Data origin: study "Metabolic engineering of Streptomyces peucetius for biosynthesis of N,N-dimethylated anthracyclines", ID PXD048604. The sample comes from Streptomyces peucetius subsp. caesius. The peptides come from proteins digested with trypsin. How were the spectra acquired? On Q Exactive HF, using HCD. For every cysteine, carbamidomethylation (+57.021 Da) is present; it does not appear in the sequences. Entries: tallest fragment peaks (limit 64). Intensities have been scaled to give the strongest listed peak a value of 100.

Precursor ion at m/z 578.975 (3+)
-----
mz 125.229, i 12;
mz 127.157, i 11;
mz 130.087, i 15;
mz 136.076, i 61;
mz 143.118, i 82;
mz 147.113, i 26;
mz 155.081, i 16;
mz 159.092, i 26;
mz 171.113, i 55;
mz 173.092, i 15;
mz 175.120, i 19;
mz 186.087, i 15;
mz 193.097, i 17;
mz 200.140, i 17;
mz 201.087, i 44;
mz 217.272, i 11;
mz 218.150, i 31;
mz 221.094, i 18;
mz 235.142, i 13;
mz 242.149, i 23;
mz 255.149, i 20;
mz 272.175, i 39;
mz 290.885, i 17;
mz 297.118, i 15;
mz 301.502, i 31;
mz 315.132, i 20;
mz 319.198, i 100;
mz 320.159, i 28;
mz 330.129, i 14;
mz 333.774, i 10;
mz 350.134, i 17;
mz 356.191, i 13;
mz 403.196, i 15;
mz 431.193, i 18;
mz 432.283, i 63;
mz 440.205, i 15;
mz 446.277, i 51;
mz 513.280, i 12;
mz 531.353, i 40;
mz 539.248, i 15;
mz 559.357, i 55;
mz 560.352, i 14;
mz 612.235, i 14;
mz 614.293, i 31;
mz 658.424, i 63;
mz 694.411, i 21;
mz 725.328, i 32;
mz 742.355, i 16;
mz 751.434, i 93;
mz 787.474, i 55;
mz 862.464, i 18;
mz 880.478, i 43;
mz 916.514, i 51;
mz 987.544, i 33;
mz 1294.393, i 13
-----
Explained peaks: y1-NH3+ at 130.09 | Y immonium at 136.08 | y1+ at 147.11 | int. TA-H2O at 155.08 | W immonium at 159.09 | int. TA at 173.09 | int. NA at 186.09 | int. GY-CO at 193.10 | y2-H2O+ at 200.14 | int. AE at 201.09 | y2+ at 218.15 | int. GY at 221.09 | a2+ at 272.18 | int. AEN-H2O at 297.12 | int. AEN at 315.13 | y3+ at 319.20 | int. GYV at 320.16 | int. EGY at 350.13 | int. NAGL at 356.19 | y4+ at 432.28 | y5+ at 531.35 | b5+ at 614.29 | y6+ at 694.41 | b7-NH3+ at 725.33 | b7+ at 742.36 | y7+ at 751.43 | y8-H2O+ at 862.46 | y8+ at 880.48
Proposed sequence: WIAENAGLEGYVITAK - 99%
Mods: none
Chemical formula: C80H123N19O24
Theoretical neutral mass: 1733.8988 Da
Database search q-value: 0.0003
Protein: Chaperonin GroEL (groL, A0ABY6IDB0)
Protein's organism: Streptomyces peucetius
Probably mixed in: GLAEEVISIAR, 2+, precursor 579.33. Ions: b2+ at 171.11 | y1+ at 175.12 | b3+ at 242.15 | y5+ at 559.36 | y6+ at 658.42 | y8+ at 916.51 | y9+ at 987.54